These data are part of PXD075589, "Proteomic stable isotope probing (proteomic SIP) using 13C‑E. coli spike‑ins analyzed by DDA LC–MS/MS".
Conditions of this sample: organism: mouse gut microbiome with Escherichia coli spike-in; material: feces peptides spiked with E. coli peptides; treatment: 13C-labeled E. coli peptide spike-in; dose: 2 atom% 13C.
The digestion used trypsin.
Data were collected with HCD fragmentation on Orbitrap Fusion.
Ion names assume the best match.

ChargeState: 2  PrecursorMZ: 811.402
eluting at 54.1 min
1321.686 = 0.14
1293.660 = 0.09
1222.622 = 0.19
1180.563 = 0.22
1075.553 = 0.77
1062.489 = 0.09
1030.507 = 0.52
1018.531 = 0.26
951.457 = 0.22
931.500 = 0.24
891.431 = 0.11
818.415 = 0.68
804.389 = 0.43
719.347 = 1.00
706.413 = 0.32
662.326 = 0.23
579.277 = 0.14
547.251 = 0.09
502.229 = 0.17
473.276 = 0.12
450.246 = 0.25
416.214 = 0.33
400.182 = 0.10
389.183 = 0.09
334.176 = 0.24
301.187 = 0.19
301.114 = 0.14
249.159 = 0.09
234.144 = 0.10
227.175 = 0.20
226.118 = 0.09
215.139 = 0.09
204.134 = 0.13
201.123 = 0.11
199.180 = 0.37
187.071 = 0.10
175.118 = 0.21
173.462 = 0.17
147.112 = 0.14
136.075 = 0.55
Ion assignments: y1 +R = 175.118; y3 +FQ = 450.246; y5 +PD = 662.326; y6 +G = 719.347; y7 +V = 818.415; y8 +I = 931.500; y9 +S = 1018.531; y10 +G = 1075.553; y11 +F = 1222.622; b4 = 400.182; b5 +F = 547.251; b8 +GSI = 804.389; internal GE = 187.071; internal SI = 201.123; internal GEN = 301.114
Possible sequences: {"VGENFGSIVGPDFQR": "99%"}
Chemical formula: C72H108N20O23
Calculated monoisotopic mass: 1620.7896 Da
Explained intensity: 49%
Bond coverage: 9 of 14
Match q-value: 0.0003
Neutral mass: 1620.789 Da